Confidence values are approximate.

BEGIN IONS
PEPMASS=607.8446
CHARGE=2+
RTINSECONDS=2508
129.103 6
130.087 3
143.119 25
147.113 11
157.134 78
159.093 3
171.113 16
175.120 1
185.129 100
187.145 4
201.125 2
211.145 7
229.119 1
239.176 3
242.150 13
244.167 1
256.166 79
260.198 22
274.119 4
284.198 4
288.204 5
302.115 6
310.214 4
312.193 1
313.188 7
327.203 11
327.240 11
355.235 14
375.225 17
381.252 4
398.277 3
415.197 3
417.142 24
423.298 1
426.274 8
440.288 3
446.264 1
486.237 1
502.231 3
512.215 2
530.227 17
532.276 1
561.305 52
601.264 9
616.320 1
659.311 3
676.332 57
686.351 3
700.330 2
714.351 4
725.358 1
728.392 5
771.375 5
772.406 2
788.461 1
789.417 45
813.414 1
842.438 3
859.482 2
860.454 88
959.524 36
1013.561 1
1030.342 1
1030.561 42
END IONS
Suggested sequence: ALAVALN(+0.98)WDIK (99%)
PTMs: deamidation on N7 | Intensity explained: 89% | Backbone bonds with an ion: 9 of 10 | Organism: Homo sapiens | Precursor neutral mass: 1213.675 Da
Fragment ions:
b2	185.129
y7	860.454
b3	256.166
a2	157.134
y5	676.332
y4	561.305
y6	789.417
y9	1030.561
y8	959.524
internal-AV-CO	143.119
internal-N(+0.98)WD	417.142
y2	260.198
internal-LN(+0.98)WD	530.227
y3	375.225
internal-AV	171.113
b4	355.235
internal-AVA	242.150
a4	327.240
y1	147.113
b5	426.274
internal-N(+0.98)W	302.115
y1-H2O	129.103
internal-LAV	284.198
internal-N(+0.98)W-CO	274.119
y1-NH3	130.087
a5	398.277
imm(W)	159.093
y5-NH3	659.311
internal-LN(+0.98)W	415.197
y7-H2O	842.438
internal-LN(+0.98)-CO	201.125
internal-LN(+0.98)	229.119
internal-ALN(+0.98)W	486.237

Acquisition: Species sampled: Homo sapiens. The sample was digested using trypsin. Fragmentation was carried out by HCD.